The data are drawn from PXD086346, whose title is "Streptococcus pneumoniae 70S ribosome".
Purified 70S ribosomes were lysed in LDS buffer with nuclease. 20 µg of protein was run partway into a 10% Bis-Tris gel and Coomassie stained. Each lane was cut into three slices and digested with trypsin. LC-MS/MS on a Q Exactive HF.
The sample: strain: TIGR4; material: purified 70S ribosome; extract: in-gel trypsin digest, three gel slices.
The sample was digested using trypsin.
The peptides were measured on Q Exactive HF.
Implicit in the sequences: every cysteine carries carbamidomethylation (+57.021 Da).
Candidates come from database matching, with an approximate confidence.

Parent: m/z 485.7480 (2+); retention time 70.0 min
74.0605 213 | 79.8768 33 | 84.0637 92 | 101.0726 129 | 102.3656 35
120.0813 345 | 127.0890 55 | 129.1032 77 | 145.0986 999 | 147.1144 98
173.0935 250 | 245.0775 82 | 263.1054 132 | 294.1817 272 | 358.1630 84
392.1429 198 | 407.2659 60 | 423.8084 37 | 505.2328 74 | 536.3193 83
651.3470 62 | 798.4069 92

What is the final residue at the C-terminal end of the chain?
Lysine [K].

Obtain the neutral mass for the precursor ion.
Applying (m/z − 1.00728) × 2 yields 969.481 Da.

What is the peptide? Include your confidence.
* TAFDELFK, probability 0.99

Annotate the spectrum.
a2 145.0986
Imm-F 120.0813
y2 294.1817
b2 173.0935
a1 74.0605
FD internal 263.1054
y1 147.1144
y6 798.4069
DEL internal 358.1630
y4 536.3193
DE internal 245.0775
y1-H2O 129.1032
FDEL internal 505.2328
y5 651.3470
y3 407.2659

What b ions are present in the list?
b2.